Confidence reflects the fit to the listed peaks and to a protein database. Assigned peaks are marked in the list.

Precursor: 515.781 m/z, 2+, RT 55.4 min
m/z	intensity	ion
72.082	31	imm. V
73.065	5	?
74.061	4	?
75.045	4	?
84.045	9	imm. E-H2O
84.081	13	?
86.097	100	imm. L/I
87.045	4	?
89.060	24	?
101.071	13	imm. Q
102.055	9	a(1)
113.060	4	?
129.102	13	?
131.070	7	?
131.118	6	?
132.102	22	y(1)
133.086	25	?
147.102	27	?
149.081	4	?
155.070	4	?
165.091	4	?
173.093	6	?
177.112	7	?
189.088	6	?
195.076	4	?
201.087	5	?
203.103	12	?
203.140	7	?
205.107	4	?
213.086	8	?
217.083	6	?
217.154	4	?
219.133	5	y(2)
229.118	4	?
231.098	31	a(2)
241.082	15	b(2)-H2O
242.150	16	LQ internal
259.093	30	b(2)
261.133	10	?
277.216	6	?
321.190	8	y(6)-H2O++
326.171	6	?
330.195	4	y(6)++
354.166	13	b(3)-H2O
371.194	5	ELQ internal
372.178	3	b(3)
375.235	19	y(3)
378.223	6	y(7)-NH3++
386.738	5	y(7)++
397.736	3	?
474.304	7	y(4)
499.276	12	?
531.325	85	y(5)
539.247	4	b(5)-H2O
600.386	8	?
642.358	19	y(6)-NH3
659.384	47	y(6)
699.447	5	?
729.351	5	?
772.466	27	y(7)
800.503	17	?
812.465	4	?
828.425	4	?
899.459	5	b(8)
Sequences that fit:
1. EELQGVRSL (0.99)
Modified residues: none
Elemental formula: C43H75N13O16
Matched intensity: 64%
Protein: Protein RRP5 homolog (PDCD11, Q14690)
Position in protein: 820-828
Protein's organism: Homo sapiens
Precursor neutral mass: 1029.547 Da

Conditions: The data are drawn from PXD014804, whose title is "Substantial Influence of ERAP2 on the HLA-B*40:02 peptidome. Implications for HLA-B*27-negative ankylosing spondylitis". Source organism: Homo sapiens. The sample: strain: HMy2.C1R transfected with HLA-B*40:02; material: B lymphoblastoid cells; extract: HLA class I-bound peptides (W6/32 immunoaffinity, acid elution). Keep in mind that nobody digested this sample with a protease before measuring it. Instrument: Q Exactive; fragmentation: HCD.